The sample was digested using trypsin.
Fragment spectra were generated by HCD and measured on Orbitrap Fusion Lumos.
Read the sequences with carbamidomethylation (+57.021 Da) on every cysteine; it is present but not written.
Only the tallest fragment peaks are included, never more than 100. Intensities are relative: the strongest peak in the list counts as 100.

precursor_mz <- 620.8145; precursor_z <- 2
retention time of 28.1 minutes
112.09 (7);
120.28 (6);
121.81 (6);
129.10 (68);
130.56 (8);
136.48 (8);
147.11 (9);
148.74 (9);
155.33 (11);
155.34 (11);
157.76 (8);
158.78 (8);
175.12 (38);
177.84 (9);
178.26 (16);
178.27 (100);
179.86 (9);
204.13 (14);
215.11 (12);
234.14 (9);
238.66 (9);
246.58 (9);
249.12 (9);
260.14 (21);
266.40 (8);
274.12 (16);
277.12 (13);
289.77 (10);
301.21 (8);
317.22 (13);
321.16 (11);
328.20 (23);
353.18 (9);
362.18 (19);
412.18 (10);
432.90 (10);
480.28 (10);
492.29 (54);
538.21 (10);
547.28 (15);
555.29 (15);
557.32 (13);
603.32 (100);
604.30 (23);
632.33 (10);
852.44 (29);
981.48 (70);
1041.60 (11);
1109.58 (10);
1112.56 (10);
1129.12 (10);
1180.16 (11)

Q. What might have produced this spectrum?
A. MKETAEAYLGK
Confidence: very strong, 99%

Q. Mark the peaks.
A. 147.11 y1 | 204.13 y2 | 317.22 y3 | 480.28 y4 | 852.44 y8 | 981.48 y9 | 1109.58 y10 | 555.29 y10^2 | 260.14 b2 | 129.10 y1-H2O

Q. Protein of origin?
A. Endoplasmic reticulum chaperone BIP (HSPA5, A0A2I3MC40, Papio anubis), residues 153 to 163.

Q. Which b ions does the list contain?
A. b2.